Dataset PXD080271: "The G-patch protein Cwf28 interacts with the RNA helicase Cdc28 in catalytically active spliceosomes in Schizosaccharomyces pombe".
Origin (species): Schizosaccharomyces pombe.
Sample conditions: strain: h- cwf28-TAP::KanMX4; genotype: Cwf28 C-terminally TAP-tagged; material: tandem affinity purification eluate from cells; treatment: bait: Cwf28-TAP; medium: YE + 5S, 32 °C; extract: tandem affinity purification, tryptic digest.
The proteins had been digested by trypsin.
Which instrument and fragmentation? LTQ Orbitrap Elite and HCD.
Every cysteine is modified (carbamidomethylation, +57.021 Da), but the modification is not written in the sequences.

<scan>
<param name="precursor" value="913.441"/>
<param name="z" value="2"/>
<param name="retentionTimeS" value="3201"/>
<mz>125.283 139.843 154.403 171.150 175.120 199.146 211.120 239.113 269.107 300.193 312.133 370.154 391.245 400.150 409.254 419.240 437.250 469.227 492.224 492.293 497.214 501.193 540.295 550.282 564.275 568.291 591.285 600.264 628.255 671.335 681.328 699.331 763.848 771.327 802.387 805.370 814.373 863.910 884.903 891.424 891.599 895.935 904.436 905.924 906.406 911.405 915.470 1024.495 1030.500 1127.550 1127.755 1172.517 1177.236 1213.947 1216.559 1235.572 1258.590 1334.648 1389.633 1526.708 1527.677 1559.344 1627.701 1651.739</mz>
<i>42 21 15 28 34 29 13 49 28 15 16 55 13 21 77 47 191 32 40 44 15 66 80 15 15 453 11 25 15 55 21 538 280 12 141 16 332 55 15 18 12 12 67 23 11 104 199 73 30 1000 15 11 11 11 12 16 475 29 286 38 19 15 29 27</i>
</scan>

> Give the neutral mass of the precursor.
Neutral mass: 1824.867 Da; formula: (m/z − 1.00728) × 2.

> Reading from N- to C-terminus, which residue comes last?
R, that is, arginine.

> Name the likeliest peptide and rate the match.
VVTHMMPDLPNVGMER, probability 99%

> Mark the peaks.
175.120 → y1
492.224 → y4
591.285 → y5
802.387 → y7
915.470 → y8
1030.500 → y9
1127.550 → y10
564.275 → y10²⁺
1258.590 → y11
1389.633 → y12
763.848 → y13²⁺
814.373 → y14²⁺
863.910 → y15²⁺
199.146 → b2
300.193 → b3
437.250 → b4
568.291 → b5
699.331 → b6
911.405 → b8
1024.495 → b9
1334.648 → b12
805.370 → y14-H2O²⁺
419.240 → b4-H2O
550.282 → b5-H2O
681.328 → b6-H2O
171.150 → a2
409.254 → a4
540.295 → a5
671.335 → a6
904.436 → precursor-H2O²⁺
211.120 → int. TH-CO
239.113 → int. TH
269.107 → int. HM
370.154 → int. THM
400.150 → int. HMM
501.193 → int. THMM